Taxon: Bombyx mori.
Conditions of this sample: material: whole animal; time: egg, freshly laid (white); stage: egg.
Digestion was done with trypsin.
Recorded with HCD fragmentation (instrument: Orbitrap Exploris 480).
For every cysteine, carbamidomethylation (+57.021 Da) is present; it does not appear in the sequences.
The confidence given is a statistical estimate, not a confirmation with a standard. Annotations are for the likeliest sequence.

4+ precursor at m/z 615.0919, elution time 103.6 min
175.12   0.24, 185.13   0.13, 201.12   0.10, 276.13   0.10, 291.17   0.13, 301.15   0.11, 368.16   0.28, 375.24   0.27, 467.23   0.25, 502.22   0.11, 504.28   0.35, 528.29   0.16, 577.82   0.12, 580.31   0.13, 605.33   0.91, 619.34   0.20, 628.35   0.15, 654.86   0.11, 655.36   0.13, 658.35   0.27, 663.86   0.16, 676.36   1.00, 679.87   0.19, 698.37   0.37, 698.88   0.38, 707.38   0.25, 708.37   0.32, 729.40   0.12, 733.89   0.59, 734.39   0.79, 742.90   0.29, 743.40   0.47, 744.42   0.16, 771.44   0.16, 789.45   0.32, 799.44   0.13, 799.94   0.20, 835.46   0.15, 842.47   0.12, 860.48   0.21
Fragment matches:
175.12 y1
375.24 y3
504.28 y4
605.33 y5
676.36 y6
789.45 y7
860.48 y8
368.16 b3
467.23 b4
580.31 b5
708.37 b6
528.29 b9^2
577.82 b10^2
628.35 b11^2
663.86 b12^2
707.38 b13^2
742.90 b14^2
799.44 b15^2
658.35 y6-18
771.44 y7-18
842.47 y8-18
619.34 b11-18^2
654.86 b12-18^2
698.37 b13-18^2
733.89 b14-18^2
185.13 int AL
201.12 int VT
655.36 b12-18^2 13C
698.88 b13-18^2 13C
734.39 b14-18^2 13C
743.40 b14^2 13C
799.94 b15^2 13C
Rank 1: TEHVLQPLHVTASALALATETVR
Posterior probability: 0.99
PTMs: none | Elemental formula: C108H181N31O34 | Explained intensity: 90% | Source protein: T-complex protein 1 subunit delta (692795, Q2F6C4) | Protein positions: 502-524 | Organism: Bombyx mori